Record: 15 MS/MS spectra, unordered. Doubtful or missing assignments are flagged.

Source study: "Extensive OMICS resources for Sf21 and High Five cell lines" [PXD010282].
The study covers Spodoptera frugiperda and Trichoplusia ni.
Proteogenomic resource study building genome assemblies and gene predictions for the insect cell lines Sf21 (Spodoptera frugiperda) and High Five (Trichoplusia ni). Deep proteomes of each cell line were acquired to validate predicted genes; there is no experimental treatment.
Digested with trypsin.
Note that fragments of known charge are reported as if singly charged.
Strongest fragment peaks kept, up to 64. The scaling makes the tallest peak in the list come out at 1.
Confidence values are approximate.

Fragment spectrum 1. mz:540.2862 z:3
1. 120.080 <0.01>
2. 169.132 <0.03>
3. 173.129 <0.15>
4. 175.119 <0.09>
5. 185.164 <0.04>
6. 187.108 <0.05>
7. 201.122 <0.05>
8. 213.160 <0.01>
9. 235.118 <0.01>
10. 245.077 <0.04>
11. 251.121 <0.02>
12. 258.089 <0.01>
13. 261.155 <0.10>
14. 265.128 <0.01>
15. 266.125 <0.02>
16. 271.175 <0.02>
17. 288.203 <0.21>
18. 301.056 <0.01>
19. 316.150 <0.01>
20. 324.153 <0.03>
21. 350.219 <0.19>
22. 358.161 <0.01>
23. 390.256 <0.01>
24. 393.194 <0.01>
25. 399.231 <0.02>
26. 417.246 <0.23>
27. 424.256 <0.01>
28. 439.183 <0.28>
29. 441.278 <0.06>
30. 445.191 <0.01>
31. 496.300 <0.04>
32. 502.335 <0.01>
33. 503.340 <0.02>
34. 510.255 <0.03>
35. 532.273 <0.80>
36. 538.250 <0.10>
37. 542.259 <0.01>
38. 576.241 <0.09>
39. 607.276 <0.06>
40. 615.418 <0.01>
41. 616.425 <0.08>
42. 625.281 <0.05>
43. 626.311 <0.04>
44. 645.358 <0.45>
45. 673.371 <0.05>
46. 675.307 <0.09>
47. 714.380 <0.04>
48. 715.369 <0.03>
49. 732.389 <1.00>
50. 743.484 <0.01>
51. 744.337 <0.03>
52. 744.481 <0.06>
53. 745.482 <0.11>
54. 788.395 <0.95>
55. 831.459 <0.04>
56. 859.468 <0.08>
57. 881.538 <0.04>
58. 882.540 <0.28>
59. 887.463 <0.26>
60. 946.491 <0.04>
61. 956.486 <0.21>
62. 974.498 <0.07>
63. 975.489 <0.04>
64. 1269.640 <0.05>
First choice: IVHPPEDVSLDEIR (very high)
Mods: none | Intensity explained: 81% | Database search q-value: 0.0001 | From protein: BUB3-interacting and GLEBS motif-containing protein ZNF207 isoform X1 (LOC113498466, A0A7E5W0X3) | Neutral mass: 1617.837 Da | Stretches of unproven order: I1-V2, P4-E6
Ion assignments:
173.129  SL-CO internal
175.119  y1+
185.164  a2+
187.108  VS internal
201.122  SL internal
213.160  b2+
235.118  HP internal
245.077  ED internal
271.175  y2-NH3+
288.203  y2+
316.150  SLD internal
324.153  PPE internal
350.219  b3+
358.161  LDE internal
399.231  y3-H2O+
417.246  y3+
439.183  PPED internal
445.191  SLDE internal
532.273  y4+
538.250  PPEDV internal
625.281  PPEDVS internal
626.311  y11-H2O++
645.358  y5+
673.371  b6+
714.380  y6-H2O+
715.369  y6-NH3+
732.389  y6+
788.395  b7+
831.459  y7+
859.468  a8+
887.463  b8+
946.491  y8+
956.486  b9-H2O+
974.498  b9+
1269.640  y11+

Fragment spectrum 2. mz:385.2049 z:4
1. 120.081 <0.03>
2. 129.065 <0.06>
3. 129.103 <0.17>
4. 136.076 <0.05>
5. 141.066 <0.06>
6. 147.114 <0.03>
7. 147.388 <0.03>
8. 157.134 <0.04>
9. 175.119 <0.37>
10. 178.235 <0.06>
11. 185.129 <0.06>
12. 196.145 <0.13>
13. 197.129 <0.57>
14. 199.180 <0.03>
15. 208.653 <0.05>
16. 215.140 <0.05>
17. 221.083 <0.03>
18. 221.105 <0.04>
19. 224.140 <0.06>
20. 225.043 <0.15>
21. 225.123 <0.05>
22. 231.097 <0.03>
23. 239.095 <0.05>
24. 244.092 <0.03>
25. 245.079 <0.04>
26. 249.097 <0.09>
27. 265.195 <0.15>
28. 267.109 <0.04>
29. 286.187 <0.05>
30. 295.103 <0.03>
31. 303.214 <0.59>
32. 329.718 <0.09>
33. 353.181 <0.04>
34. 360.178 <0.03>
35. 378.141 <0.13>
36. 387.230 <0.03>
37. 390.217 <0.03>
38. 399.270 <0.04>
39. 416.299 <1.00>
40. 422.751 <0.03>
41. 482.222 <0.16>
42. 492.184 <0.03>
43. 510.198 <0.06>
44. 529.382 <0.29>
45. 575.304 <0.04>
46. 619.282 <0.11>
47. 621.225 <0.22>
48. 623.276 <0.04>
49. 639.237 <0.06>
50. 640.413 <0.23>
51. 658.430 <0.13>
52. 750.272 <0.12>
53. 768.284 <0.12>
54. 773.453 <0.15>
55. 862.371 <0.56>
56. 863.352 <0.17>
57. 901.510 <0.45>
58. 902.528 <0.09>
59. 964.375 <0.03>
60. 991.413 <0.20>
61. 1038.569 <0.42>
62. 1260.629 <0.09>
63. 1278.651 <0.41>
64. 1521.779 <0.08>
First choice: QLEEHGADELLKR (very high)
Mods: none | Intensity explained: 69% | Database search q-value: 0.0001 | Neutral mass: 1536.790 Da | Stretches of unproven order: Q1-E4
Ion assignments:
129.065  GA internal
175.119  y1+
208.653  y3++
224.140  b2-H2O+
225.123  b2-NH3+
244.092  GAD internal
245.079  DE internal
249.097  EH-H2O internal
265.195  y4++
267.109  EH internal
286.187  y2-NH3+
303.214  y2+
329.718  y5++
353.181  b3-H2O+
387.230  y6++
399.270  y3-NH3+
416.299  y3+
422.751  y7++
482.222  b4-H2O+
529.382  y4+
575.304  y10-H2O++
619.282  b5-H2O+
640.413  y5-H2O+
658.430  y5+
773.453  y6+
862.371  b8-H2O+
863.352  b8-NH3+
901.510  y8+
991.413  b9-H2O+
1038.569  y9+
1278.651  y11-H2O+

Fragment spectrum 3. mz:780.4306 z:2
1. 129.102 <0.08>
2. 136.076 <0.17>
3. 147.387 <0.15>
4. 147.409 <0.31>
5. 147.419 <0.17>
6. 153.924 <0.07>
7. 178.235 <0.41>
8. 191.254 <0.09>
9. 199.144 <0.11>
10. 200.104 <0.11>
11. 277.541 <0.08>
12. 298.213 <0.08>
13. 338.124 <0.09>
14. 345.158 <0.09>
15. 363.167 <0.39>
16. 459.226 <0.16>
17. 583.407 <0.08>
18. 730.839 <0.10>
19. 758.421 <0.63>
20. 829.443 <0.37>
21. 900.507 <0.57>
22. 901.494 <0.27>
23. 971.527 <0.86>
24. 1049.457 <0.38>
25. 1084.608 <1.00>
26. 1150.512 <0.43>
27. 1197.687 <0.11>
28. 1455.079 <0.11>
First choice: QAYILAAAPAAAATTR (high)
Mods: none | Intensity explained: 61% | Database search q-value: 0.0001 | From protein: ER membrane protein complex subunit 1 (LOC113496338, A0A7E5VSR4) | Neutral mass: 1558.847 Da | Stretches of unproven order: Q1-A2, P9-R16
Ion assignments:
136.076  immonium Y
200.104  b2+
298.213  ILA internal
345.158  b3-H2O+
363.167  b3+
459.226  b4-NH3+
758.421  y8+
829.443  y9+
900.507  y10+
971.527  y11+
1084.608  y12+
1197.687  y13+

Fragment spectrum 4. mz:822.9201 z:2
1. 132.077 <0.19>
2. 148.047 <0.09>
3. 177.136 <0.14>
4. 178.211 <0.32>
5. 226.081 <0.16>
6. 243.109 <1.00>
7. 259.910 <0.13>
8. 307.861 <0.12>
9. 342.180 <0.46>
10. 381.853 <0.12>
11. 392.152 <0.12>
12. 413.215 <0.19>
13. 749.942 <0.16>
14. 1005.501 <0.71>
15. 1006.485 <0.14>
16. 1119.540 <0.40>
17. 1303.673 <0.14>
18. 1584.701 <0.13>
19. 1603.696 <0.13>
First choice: NQVALNPNNTVFDAK (high)
Mods: none | Intensity explained: 63% | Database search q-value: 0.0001 | Neutral mass: 1643.826 Da | Stretches of unproven order: N1-Q2, P7-K15
Ion assignments:
226.081  b2-NH3+
243.109  b2+
342.180  b3+
413.215  b4+
1005.501  y9+
1119.540  y10+
1303.673  y12+

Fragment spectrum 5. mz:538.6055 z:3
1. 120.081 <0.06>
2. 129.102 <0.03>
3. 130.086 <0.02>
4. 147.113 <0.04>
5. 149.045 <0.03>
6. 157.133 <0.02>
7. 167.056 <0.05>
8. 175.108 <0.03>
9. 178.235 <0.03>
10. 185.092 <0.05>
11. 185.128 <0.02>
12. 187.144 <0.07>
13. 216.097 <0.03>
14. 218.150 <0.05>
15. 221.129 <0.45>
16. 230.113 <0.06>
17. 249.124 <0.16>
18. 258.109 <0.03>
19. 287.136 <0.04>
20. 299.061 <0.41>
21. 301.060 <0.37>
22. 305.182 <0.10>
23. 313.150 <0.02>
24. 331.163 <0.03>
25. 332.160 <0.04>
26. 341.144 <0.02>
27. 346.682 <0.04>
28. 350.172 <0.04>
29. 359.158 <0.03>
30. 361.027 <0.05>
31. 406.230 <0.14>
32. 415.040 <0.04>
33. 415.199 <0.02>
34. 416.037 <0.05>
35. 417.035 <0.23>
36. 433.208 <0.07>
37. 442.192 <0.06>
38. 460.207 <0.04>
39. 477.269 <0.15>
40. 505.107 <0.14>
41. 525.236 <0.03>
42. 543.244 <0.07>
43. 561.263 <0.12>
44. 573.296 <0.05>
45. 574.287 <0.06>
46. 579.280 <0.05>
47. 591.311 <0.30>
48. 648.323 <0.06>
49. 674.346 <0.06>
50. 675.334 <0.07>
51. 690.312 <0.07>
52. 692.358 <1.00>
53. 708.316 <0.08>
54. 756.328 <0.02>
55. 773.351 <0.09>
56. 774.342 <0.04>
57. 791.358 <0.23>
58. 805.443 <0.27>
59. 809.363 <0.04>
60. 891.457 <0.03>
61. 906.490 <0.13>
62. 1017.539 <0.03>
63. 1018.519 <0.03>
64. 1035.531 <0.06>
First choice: TFTTQETITNATSAK (very high)
Mods: none | Intensity explained: 67% | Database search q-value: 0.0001 | Neutral mass: 1612.795 Da | Stretches of unproven order: T1-F2, T4-Q5
Ion assignments:
120.081  immonium F
129.102  y1-H2O+
130.086  y1-NH3+
147.113  y1+
216.097  TN internal
218.150  y2+
221.129  a2+
230.113  TQ internal
249.124  b2+
258.109  QE internal
287.136  TNA internal
305.182  y3+
313.150  TTQ-H2O internal
331.163  TTQ internal
332.160  b3-H2O+
341.144  TQE-H2O internal
346.682  y7++
350.172  b3+
359.158  TQE internal
406.230  y4+
433.208  b4-H2O+
460.207  TTQE internal
477.269  y5+
561.263  b5-H2O+
573.296  y6-H2O+
574.287  y6-NH3+
579.280  b5+
591.311  y6+
674.346  y7-H2O+
675.334  y7-NH3+
690.312  b6-H2O+
692.358  y7+
708.316  b6+
791.358  b7-H2O+
805.443  y8+
809.363  b7+
906.490  y9+
1035.531  y10+

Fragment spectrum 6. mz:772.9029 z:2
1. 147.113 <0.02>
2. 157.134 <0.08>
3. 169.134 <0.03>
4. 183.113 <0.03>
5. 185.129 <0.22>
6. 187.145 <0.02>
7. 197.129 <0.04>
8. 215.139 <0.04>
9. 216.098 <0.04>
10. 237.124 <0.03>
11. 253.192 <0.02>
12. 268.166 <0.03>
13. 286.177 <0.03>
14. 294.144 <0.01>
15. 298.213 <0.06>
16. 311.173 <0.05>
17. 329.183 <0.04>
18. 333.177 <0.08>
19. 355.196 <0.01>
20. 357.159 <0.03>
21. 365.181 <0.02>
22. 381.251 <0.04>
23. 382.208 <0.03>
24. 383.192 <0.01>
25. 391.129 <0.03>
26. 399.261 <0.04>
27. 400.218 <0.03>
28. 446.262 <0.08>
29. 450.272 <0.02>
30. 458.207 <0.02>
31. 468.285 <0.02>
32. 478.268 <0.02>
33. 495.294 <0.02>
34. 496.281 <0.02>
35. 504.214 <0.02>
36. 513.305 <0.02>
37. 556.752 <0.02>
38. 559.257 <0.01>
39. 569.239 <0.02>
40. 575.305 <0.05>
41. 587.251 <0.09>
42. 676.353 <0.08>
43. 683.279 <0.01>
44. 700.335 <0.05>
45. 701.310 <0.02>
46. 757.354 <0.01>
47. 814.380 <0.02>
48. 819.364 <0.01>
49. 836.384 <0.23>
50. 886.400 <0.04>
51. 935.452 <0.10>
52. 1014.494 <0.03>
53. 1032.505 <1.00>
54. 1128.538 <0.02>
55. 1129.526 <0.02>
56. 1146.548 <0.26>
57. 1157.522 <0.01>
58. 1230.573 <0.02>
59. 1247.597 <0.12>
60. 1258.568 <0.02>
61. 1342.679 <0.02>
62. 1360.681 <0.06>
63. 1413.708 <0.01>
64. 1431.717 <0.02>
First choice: IALTNPVC(+57.02)TEIGEK (very high)
Mods: carbamidomethylation on C8 | Intensity explained: 89% | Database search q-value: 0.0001 | Neutral mass: 1543.791 Da | Stretches of unproven order: G12-E13
Ion assignments:
147.113  y1+
157.134  a2+
169.134  PV-CO internal
185.129  b2+
187.145  LT-CO internal
197.129  PV internal
215.139  LT internal
216.098  TN internal
268.166  ALT-H2O internal
286.177  ALT internal
298.213  b3+
311.173  NPV internal
329.183  LTN internal
333.177  y3+
357.159  PVC(+57.02) internal
381.251  b4-H2O+
391.129  C(+57.02)TE internal
399.261  b4+
400.218  ALTN internal
446.262  y4+
458.207  PVC(+57.02)T internal
495.294  b5-H2O+
496.281  b5-NH3+
504.214  C(+57.02)TEI internal
513.305  b5+
575.305  y5+
587.251  PVC(+57.02)TE internal
676.353  y6+
700.335  PVC(+57.02)TEI internal
819.364  y7-NH3+
836.384  y7+
935.452  y8+
1014.494  y9-H2O+
1032.505  y9+
1128.538  y10-H2O+
1129.526  y10-NH3+
1146.548  y10+
1230.573  y11-NH3+
1247.597  y11+
1342.679  y12-H2O+
1360.681  y12+
1413.708  y13-H2O+
1431.717  y13+

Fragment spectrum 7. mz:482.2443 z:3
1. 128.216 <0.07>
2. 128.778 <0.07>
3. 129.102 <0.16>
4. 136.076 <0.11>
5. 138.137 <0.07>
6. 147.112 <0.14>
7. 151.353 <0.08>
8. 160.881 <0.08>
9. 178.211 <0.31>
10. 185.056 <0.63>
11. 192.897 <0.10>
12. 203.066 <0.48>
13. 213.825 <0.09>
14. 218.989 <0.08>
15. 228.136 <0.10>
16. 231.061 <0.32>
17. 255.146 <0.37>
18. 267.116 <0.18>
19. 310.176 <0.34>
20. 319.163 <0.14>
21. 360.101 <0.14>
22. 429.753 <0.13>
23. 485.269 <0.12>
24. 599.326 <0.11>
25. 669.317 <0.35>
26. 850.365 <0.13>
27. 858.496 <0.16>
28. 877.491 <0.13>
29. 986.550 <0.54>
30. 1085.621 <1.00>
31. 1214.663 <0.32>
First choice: DDEVQVVRGHYK (very high)
Mods: none | Intensity explained: 59% | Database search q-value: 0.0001 | Neutral mass: 1443.711 Da | Stretches of unproven order: V6-H10
Ion assignments:
129.102  y1-H2O+
136.076  immonium Y
147.112  y1+
203.066  a2+
228.136  VQ internal
231.061  b2+
310.176  y2+
360.101  b3+
429.753  y7++
485.269  y8-NH3++
599.326  y10-NH3++
858.496  y7+
986.550  y8+
1085.621  y9+
1214.663  y10+

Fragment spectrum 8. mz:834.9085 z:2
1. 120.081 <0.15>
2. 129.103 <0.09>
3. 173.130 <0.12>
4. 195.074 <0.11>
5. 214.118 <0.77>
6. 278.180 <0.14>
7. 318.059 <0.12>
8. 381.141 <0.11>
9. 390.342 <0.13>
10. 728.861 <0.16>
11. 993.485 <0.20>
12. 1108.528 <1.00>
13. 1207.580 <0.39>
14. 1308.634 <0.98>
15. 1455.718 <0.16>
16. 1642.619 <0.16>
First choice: VNFTVDEIRAMMDK (high)
Mods: none | Intensity explained: 78% | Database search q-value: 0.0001 | From protein: Translation elongation factor 2-like (LOC113505410, A0A7E5WSW3) | Neutral mass: 1667.802 Da | Stretches of unproven order: V1-N2, E7-K14
Ion assignments:
120.081  immonium F
129.103  y1-H2O+
214.118  b2+
993.485  y8+
1108.528  y9+
1207.580  y10+
1308.634  y11+
1455.718  y12+

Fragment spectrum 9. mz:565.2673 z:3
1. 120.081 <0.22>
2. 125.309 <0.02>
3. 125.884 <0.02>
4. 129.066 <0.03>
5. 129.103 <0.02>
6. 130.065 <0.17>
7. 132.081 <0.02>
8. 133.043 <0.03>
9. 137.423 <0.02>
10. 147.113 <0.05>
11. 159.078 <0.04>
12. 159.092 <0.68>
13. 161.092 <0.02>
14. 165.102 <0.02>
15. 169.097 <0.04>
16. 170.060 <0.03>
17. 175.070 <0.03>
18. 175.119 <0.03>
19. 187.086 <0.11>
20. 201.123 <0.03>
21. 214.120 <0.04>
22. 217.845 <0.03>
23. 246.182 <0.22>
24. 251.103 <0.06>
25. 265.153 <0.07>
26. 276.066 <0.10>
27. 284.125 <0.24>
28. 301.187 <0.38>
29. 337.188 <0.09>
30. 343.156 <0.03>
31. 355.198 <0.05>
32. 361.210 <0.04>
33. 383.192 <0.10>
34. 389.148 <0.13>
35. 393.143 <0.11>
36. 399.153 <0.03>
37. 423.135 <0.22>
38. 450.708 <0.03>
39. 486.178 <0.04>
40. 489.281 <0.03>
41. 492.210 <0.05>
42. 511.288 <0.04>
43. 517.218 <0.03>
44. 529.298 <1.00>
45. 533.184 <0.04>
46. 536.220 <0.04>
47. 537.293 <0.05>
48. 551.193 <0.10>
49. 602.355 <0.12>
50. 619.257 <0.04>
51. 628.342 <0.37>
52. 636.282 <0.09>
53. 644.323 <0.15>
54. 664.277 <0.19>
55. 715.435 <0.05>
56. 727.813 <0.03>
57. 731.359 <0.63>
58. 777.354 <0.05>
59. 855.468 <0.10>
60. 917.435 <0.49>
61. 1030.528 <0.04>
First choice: GAFC(+57.02)DLLWSDPADVK (very high)
Mods: carbamidomethylation on C4 | Intensity explained: 69% | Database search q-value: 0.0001 | Neutral mass: 1692.780 Da | Stretches of unproven order: G1-A2, F3-D5, P11-A12
Ion assignments:
120.081  immonium F
129.066  b2+
129.103  y1-H2O+
133.043  immonium C(cam)
147.113  y1+
159.092  immonium W
169.097  PA internal
246.182  y2+
265.153  y5++
276.066  C(+57.02)D internal
284.125  DPA internal
361.210  y3+
383.192  PADV internal
389.148  C(+57.02)DL internal
399.153  DPAD internal
423.135  FC(+57.02)D internal
450.708  y8-NH3++
511.288  y5-H2O+
529.298  y5+
533.184  b5-H2O+
536.220  FC(+57.02)DL internal
551.193  b5+
636.282  a6+
644.323  y6+
664.277  b6+
731.359  y7+
777.354  b7+
917.435  y8+
1030.528  y9+

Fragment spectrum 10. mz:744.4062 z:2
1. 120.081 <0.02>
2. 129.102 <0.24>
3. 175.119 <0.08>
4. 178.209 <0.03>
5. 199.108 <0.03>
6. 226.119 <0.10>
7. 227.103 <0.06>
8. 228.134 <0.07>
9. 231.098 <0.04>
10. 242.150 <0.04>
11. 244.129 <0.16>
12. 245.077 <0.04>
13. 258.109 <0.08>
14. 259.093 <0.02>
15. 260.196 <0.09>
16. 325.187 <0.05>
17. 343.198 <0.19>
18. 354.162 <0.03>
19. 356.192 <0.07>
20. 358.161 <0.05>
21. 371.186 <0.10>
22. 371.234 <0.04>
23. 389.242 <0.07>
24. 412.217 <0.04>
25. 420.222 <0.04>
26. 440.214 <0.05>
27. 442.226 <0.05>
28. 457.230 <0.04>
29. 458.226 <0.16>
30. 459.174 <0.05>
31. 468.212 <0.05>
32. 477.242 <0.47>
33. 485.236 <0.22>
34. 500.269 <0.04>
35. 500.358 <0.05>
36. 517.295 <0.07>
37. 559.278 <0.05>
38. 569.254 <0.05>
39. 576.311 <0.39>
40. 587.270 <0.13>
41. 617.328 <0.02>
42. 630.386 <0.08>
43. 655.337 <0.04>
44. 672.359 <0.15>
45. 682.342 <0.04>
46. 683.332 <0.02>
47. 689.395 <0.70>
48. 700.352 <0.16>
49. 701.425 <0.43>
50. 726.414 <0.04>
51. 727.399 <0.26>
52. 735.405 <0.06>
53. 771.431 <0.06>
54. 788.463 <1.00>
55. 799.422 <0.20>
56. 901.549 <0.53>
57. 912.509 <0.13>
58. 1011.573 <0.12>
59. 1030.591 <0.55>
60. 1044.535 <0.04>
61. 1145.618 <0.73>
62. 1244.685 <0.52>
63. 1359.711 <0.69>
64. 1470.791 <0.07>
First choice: KDVDEIVLVGGSTR (very high)
Mods: none | Intensity explained: 75% | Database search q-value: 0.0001 | Neutral mass: 1486.798 Da | Stretches of unproven order: G11-T13
Ion assignments:
175.119  y1+
226.119  b2-H2O+
227.103  b2-NH3+
244.129  b2+
245.077  DE internal
325.187  b3-H2O+
343.198  b3+
358.161  DEI internal
420.222  y4+
440.214  b4-H2O+
457.230  VDEI internal
458.226  b4+
459.174  DVDE internal
477.242  y5+
569.254  b5-H2O+
576.311  y6+
587.270  b5+
672.359  a6+
682.342  b6-H2O+
683.332  b6-NH3+
689.395  y7+
700.352  b6+
735.405  parent-H2O++
771.431  y8-NH3+
788.463  y8+
799.422  b7+
901.549  y9+
912.509  b8+
1011.573  b9+
1030.591  y10+
1145.618  y11+
1244.685  y12+
1359.711  y13+

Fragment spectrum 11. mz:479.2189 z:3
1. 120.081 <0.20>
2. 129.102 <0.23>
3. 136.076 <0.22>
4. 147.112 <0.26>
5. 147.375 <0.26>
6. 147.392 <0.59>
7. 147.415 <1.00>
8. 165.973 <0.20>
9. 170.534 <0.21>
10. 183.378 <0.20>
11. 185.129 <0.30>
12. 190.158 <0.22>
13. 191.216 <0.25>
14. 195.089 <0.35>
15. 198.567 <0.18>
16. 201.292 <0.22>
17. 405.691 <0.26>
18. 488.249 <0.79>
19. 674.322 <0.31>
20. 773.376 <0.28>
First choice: KKEEEEEEEEK (moderate)
Neutral mass: 1434.635 Da
Ion assignments:
129.102  b2++
147.112  y1+
773.376  b6+

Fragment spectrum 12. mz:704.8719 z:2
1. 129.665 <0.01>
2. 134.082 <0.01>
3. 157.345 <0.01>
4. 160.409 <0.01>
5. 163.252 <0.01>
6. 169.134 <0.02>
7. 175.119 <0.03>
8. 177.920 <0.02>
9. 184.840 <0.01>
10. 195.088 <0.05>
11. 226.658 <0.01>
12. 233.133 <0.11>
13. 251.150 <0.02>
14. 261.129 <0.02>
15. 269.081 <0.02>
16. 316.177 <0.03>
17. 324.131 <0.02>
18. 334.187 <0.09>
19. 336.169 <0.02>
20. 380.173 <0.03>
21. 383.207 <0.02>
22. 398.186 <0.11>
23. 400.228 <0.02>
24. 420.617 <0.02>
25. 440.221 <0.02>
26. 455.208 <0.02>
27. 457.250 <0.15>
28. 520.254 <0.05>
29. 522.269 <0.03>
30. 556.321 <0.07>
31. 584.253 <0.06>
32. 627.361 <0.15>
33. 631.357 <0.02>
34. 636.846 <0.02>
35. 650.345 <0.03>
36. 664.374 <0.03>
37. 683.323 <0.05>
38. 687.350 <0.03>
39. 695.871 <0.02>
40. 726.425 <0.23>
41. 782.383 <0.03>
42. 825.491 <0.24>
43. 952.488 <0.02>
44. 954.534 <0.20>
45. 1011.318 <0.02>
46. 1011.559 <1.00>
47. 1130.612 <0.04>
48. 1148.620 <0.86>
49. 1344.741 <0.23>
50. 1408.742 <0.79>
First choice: M(+15.99)LHGEVVAVGPGAR (very high)
Mods: oxidation on M1 | Intensity explained: 89% | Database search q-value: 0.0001 | From protein: 10 kDa heat shock protein, mitochondrial (Hsp10, A0A7G9U7K3) | Neutral mass: 1407.729 Da | Stretches of unproven order: P11-A13
Ion assignments:
175.119  y1+
195.088  HG internal
233.133  a2+
251.150  LH internal
261.129  b2+
324.131  HGE internal
334.187  b3-CH4SO+
380.173  b3-H2O+
383.207  y4-NH3+
398.186  b3+
400.228  y4+
440.221  y5-NH3+
455.208  b4+
457.250  y5+
520.254  b5-CH4SO+
556.321  y6+
584.253  b5+
627.361  y7+
631.357  y13++
683.323  b6+
695.871  parent-H2O++
726.425  y8+
782.383  b7+
825.491  y9+
952.488  b9+
954.534  y10+
1011.559  y11+
1130.612  y12-H2O+
1148.620  y12+
1408.742  parent+

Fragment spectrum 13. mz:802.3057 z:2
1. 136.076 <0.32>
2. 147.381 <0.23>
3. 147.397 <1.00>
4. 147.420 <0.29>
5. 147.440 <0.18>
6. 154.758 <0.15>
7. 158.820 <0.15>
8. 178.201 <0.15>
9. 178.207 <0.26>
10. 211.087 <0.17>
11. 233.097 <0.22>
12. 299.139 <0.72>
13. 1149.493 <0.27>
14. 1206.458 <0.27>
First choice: YYADGEDAYSM(+15.99)M(+15.99)R (low)
Neutral mass: 1602.597 Da
Ion assignments:
136.076  immonium Y
299.139  a2+
1206.458  y10+

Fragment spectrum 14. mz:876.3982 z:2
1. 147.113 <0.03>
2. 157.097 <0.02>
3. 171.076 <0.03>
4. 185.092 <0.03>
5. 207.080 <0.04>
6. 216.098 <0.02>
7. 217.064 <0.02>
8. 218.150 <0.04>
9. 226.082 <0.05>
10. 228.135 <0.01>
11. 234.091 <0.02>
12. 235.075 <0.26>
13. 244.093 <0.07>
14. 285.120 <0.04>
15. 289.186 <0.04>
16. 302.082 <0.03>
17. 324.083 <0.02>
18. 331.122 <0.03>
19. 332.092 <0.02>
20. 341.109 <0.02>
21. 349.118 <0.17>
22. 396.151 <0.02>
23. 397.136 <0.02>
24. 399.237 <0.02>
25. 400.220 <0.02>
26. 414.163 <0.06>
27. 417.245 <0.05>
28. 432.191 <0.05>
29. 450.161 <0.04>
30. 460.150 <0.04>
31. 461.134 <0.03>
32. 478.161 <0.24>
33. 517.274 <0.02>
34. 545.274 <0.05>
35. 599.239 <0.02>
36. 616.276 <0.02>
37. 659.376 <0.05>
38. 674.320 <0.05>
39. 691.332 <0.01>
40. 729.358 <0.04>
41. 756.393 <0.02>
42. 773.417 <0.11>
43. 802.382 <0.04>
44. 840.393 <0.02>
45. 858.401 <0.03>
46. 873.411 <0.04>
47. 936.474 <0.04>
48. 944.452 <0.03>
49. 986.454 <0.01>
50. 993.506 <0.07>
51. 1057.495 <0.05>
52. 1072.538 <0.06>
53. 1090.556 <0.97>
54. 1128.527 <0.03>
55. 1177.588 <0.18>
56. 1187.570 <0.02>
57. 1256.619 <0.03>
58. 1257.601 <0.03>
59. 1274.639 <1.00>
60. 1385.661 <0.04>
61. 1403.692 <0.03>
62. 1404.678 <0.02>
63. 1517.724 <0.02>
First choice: M(+15.99)SNEPSPGYNIEQAAK (very high)
Mods: oxidation on M1 | Intensity explained: 87% | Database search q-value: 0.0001 | From protein: N(6)-L-threonylcarbamoyladenine synthase (LOC113497712, A0A7E5VXZ1) | Neutral mass: 1750.782 Da | Stretches of unproven order: M1-S2, I11-E12
Ion assignments:
147.113  y1+
157.097  PS-CO internal
171.076  b2-CH4SO+
185.092  PS internal
207.080  a2+
216.098  NE-CO internal
217.064  b2-H2O+
218.150  y2+
226.082  NE-H2O internal
228.135  NI internal
235.075  b2+
244.093  NE internal
285.120  b3-CH4SO+
289.186  y3+
332.092  b3-NH3+
349.118  b3+
399.237  y4-H2O+
400.220  y4-NH3+
414.163  b4-CH4SO+
417.245  y4+
432.191  PGYN internal
460.150  b4-H2O+
461.134  b4-NH3+
478.161  b4+
545.274  PGYNI internal
616.276  PSPGYN internal
659.376  y6+
674.320  PGYNIE internal
756.393  y7-NH3+
773.417  y7+
936.474  y8+
993.506  y9+
1072.538  y10-H2O+
1090.556  y10+
1177.588  y11+
1256.619  y12-H2O+
1274.639  y12+
1385.661  y13-H2O+
1403.692  y13+
1517.724  y14+

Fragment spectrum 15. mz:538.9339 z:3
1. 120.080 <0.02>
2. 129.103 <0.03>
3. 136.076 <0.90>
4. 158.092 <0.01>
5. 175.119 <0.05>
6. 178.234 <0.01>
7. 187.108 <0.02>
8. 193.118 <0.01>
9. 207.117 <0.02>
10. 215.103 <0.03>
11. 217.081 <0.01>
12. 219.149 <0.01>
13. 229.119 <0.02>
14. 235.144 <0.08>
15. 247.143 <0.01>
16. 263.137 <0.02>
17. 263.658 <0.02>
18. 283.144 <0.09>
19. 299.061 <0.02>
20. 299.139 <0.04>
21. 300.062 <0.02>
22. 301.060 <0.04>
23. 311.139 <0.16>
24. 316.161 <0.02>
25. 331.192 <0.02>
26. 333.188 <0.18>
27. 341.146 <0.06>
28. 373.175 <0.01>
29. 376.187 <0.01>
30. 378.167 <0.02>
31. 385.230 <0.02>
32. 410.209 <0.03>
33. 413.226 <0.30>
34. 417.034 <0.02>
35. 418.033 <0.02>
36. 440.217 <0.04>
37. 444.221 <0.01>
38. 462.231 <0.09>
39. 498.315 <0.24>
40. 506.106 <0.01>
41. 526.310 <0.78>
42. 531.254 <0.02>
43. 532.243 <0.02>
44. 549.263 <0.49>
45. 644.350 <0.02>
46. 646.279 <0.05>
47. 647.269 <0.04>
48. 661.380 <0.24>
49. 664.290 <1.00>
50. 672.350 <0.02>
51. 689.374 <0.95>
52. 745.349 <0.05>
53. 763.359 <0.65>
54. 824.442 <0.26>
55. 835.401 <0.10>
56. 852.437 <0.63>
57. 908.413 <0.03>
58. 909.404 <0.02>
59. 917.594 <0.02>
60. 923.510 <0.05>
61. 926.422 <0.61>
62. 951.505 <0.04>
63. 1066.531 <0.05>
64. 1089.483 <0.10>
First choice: RGAQLYYVDSEGTR (very high)
Mods: none | Intensity explained: 91% | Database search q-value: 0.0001 | Neutral mass: 1613.780 Da | Stretches of unproven order: R1-Q4, G12-T13
Ion assignments:
136.076  immonium Y
158.092  y1-NH3+
175.119  y1+
187.108  VD-CO internal
207.117  b4++
215.103  VD internal
217.081  SE internal
235.144  YV-CO internal
263.137  YV internal
263.658  b5++
316.161  y3-NH3+
333.188  y3+
373.175  y7-H2O++
378.167  YVD internal
385.230  a4+
413.226  b4+
440.217  LYY internal
444.221  y4-H2O+
462.231  y4+
498.315  a5+
526.310  b5+
531.254  y5-H2O+
549.263  y5+
646.279  y6-H2O+
647.269  y6-NH3+
661.380  a6+
664.290  y6+
672.350  b6-NH3+
689.374  b6+
745.349  y7-H2O+
763.359  y7+
824.442  a7+
852.437  b7+
908.413  y8-H2O+
909.404  y8-NH3+
923.510  a8+
926.422  y8+
951.505  b8+
1066.531  b9+
1089.483  y9+